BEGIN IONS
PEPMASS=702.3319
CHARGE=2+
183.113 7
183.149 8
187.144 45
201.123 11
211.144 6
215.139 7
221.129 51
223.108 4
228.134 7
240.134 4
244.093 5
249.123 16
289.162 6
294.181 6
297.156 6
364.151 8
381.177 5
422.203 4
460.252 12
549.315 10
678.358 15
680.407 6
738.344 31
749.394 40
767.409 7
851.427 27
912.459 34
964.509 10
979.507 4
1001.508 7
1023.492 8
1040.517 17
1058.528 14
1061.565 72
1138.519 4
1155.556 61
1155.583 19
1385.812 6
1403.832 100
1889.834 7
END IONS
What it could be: {"TFDQYAEFINR": 0.99}
Modifications: none
Formula: C64H90N16O20
Calculated mass: 1402.6517 Da
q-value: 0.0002
Taxon: Saccharomyces cerevisiae
Assignments: a2 at 221.13 | b2 at 249.12 | y2 at 289.16 | b3 at 364.15 | y4 at 549.32 | y5 at 678.36 | y6 at 749.39 | y7 at 912.46 | y8-NH3 at 1023.49 | y8 at 1040.52 | y9-NH3 at 1138.52

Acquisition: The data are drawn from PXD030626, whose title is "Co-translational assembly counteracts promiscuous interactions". The specimen is from Saccharomyces cerevisiae. Conditions of this sample: material: affinity pull-down eluate. Protease: trypsin. Mass spectrometer: Orbitrap Fusion Lumos. Fragment m/z values are singly charged equivalents where a charge could be assigned, and as recorded otherwise.